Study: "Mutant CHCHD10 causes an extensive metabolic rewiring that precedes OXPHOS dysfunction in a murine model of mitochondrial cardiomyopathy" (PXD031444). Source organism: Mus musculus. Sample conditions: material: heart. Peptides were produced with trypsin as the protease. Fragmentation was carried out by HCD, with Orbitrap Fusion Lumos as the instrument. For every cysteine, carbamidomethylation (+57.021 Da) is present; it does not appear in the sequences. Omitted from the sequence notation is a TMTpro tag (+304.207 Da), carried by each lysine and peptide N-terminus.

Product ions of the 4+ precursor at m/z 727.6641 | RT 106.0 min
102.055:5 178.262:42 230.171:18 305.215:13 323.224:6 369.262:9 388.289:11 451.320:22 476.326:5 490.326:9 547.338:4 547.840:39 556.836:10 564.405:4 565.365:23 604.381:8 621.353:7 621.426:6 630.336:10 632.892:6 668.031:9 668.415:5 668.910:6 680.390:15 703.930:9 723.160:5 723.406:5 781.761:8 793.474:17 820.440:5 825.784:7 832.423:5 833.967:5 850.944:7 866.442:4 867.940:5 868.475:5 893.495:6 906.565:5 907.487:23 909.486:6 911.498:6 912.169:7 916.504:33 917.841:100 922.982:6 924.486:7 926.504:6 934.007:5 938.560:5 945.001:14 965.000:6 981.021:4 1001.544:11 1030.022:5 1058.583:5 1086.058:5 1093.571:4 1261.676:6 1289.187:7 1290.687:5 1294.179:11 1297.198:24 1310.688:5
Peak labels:
ion	m/z
imm E	102.055
intact tag	305.215
b1++	369.262
y1+	451.320
b3++	490.326
b4++	547.840
y2+	565.365
b5++	604.381
y8++	621.353
b6++	632.892
b7++	668.415
y3+	680.390
b8++	703.930
parent-H2O++++	723.160
parent-NH3++++	723.406
y4+	793.474
b10++	833.967
y13++	850.944
y5+	906.565
y14++	907.487
b11++	909.486
b12++	945.001
y15++	965.000
b13++	1001.544
y17++	1086.058
Call: KIEDLGAAMEEALILDNK and a sodium ion in place of a proton (+21.982 Da), position not fixed by the fragments (probable)
Source protein: Spectrin alpha chain, non-erythrocytic 1 (Sptan1, P16546)